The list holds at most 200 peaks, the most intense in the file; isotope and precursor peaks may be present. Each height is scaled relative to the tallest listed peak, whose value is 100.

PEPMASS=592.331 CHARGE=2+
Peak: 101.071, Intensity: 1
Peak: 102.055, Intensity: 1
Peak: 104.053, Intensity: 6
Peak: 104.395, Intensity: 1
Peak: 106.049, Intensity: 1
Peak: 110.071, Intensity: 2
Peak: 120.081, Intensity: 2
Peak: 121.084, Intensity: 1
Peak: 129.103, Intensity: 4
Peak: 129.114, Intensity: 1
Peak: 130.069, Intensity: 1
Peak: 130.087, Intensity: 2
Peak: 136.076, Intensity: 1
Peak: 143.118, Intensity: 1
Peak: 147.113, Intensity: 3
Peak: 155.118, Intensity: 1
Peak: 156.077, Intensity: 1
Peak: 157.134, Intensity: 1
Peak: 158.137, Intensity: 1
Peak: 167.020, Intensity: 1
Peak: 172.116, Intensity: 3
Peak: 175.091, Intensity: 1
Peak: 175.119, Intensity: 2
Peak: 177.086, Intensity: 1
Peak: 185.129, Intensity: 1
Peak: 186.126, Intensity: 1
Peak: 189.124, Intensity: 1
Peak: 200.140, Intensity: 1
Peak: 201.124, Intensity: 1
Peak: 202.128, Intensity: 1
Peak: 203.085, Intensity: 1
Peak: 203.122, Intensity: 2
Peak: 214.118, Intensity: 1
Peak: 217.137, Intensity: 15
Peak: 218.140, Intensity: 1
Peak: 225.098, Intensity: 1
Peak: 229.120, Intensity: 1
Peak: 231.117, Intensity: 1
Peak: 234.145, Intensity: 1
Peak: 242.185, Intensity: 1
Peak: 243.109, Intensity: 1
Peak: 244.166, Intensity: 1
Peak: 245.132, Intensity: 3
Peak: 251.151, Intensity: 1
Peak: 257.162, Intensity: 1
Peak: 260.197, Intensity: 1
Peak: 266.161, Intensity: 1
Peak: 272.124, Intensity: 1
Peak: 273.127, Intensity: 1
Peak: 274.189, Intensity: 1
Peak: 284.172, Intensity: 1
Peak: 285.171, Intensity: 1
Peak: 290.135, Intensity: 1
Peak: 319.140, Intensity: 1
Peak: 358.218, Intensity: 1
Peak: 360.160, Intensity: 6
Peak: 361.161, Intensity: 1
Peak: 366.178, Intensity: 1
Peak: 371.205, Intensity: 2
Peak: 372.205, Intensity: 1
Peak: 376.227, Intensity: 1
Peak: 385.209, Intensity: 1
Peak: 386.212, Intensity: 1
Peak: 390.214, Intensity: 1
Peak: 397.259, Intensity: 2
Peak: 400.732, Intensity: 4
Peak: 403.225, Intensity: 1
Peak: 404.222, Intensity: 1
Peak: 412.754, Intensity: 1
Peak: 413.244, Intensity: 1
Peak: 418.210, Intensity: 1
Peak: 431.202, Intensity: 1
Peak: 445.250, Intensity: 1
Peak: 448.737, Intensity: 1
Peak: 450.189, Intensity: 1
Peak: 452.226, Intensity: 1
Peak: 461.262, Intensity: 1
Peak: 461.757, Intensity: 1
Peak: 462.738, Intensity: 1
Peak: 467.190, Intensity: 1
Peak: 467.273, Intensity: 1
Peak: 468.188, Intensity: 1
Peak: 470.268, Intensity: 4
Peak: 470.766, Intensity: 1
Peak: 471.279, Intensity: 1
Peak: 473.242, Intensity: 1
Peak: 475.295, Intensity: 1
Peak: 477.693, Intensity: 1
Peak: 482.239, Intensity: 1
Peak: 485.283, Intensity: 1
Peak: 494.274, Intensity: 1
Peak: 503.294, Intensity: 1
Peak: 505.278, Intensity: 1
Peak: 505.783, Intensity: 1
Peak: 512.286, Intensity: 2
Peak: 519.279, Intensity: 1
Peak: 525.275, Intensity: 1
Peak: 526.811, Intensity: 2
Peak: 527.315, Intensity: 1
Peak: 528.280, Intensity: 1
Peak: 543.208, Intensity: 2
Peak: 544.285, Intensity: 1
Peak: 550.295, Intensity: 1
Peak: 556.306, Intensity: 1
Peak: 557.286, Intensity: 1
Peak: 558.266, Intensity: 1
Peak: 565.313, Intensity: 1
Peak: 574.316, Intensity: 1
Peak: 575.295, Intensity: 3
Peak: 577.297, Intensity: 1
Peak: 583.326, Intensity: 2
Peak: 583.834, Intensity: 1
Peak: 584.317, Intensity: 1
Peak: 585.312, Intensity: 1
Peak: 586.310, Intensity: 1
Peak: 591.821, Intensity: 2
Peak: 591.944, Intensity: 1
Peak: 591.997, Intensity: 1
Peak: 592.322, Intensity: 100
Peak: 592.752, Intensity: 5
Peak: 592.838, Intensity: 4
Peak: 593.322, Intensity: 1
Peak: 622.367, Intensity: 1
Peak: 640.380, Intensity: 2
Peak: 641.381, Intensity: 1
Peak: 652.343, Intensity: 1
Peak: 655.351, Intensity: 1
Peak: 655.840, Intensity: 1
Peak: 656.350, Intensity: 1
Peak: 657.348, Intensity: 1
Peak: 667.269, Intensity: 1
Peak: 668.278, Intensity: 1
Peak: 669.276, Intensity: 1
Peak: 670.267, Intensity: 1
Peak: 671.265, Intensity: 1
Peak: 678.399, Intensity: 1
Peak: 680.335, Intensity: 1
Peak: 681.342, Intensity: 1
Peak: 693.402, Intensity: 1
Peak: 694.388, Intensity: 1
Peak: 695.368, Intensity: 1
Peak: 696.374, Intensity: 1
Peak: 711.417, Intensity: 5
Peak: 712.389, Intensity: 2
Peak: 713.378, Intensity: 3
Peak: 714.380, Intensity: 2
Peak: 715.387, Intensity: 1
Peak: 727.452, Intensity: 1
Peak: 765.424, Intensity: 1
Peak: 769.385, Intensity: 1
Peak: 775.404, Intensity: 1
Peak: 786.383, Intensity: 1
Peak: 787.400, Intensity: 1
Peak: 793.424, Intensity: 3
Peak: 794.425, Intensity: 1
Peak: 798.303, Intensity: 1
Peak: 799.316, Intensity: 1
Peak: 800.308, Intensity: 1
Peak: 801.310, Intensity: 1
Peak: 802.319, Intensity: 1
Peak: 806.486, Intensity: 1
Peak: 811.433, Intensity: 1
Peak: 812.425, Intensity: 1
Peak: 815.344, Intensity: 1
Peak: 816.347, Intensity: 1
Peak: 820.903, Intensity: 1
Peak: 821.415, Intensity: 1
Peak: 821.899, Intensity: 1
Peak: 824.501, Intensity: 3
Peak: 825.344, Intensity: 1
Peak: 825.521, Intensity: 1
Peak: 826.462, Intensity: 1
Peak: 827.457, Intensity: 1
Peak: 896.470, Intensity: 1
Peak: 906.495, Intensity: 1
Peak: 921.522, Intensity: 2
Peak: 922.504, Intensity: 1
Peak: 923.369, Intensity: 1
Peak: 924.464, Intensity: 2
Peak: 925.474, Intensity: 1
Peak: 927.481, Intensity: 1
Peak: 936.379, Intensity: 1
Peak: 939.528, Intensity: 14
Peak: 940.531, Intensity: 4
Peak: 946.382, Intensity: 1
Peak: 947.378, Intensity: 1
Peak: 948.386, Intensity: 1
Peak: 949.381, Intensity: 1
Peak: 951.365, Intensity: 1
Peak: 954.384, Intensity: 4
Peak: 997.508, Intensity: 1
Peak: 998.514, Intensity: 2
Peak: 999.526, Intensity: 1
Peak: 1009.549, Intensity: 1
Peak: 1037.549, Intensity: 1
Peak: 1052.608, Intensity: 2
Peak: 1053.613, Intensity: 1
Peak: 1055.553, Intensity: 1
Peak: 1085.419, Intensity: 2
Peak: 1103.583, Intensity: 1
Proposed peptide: MIDLAKDHLK
Conf.: near certain
Molecular formula: C52H90N14O15S
Share of listed intensity explained: 34%
Cleavages seen: 9 of 9
Protein match: Cysteine-rich small domain-containing protein (MMP0231, Q6M0N9)
Location: 1-10
Taxon: Methanococcus maripaludis
Measured neutral mass: 1182.647 Da
Fragment assignments:
y1	147.113
y2	260.197
y3	397.259
y4	512.286
y5	640.380
y6	711.417
y7	824.501
y7++	412.754
y8	939.528
y8++	470.268
y9	1052.608
y9++	526.811
b2	245.132
b3	360.160
b4	473.242
b5	544.285
b7	787.400
b8	924.464
b8++	462.738
b9	1037.549
b9++	519.279
y1-H2O	129.103
y1-NH3	130.087
y2-H2O	242.185
y4-H2O	494.274
y5-H2O	622.367
y6-H2O	693.402
y6-NH3	694.388
y7-H2O	806.486
y8-H2O	921.522
y8-NH3	922.504
y8-H2O++	461.262
y8-NH3++	461.757
b6-NH3	655.351
a2	217.137
a4	445.250
a8	896.470
a9	1009.549
parent-H2O++	583.326
int. LA-CO	157.134
int. LA	185.129
int. AK	200.140
int. ID-CO	201.124
int. ID	229.120
int. HL	251.151
int. DHL	366.178
int. IDLA	413.244
int. AKDH	452.226
immonium M	104.053
immonium H	110.071
int. LA-CO iso1	158.137
int. ID-CO iso1	202.128
a2 iso1	218.140
b3 iso1	361.161
y8++ iso1	470.766
y9++ iso1	527.315
y5 iso1	641.381
b8 iso1	925.474
y8 iso1	940.531
y9 iso1	1053.613

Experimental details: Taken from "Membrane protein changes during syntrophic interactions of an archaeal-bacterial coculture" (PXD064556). Species in the dataset: Nitratidesulfovibrio vulgaris str. Hildenborough and Methanococcus maripaludis S2. Conditions of this sample: treatment: monoculture; material: whole cells; medium: CCMA medium, anaerobic, 37 °C; time: stationary phase. The digest was prepared with trypsin. Acquisition details: instrument Orbitrap Exploris 480, fragmentation HCD.